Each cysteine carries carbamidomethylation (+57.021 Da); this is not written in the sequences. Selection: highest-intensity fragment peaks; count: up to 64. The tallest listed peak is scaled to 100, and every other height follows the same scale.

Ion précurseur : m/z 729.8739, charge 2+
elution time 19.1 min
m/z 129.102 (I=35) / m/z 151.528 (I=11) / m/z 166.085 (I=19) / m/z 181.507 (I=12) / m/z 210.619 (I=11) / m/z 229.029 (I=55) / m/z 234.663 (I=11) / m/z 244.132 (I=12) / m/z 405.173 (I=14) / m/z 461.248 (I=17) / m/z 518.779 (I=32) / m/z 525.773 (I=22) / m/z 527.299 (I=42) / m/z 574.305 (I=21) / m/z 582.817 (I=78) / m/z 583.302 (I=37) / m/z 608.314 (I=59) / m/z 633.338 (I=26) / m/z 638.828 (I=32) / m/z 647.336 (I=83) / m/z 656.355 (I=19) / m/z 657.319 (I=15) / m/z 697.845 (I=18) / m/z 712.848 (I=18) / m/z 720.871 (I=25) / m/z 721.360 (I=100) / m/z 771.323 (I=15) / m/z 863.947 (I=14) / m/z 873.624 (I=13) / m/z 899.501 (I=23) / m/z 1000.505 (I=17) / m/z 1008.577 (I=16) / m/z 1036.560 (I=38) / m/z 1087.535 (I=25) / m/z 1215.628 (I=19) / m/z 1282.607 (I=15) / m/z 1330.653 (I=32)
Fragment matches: 166.085 is y1 +F, 1000.505 is y8, 1087.535 is y9 +S, 1215.628 is y10 +K, 608.314 is y10²⁺, 1330.653 is y11 +D, 244.132 is b2 +KD, 899.501 is b8, 1036.560 is b9 +H, 518.779 is b9²⁺, 582.817 is b10²⁺ +Q, 647.336 is b11²⁺ +E, 405.173 is y3-H2O, 657.319 is y11-NH3²⁺, 574.305 is b10-NH3²⁺, 638.828 is b11-NH3²⁺, 720.871 is p-H2O²⁺, 721.360 is p-NH3²⁺
Rank 1: KDKSGRLNHQEF
Estimated confidence: confident, 99%
PTMs: none
Formula: C62H99N21O20
Calculated mass: 1457.7375 Da
Error: -2.9 ppm
Intensity explained: 61%
Bonds covered: 8 of 11
Protein: Spectrin alpha chain, non-erythrocytic 1 (SPTAN1, Q13813)
Residues: 2337-2348
Precursor neutral mass: 1457.733 Da
Order not fixed by the main ion series: G5-N8

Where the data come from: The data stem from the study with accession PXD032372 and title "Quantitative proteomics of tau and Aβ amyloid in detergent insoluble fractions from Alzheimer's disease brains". Material from Homo sapiens was analysed. Recorded for this sample: material: frontal cortex; clinical group: Alzheimer's disease. The peptides result from digestion with Lys-N. How were the spectra acquired? On Orbitrap Eclipse, using HCD.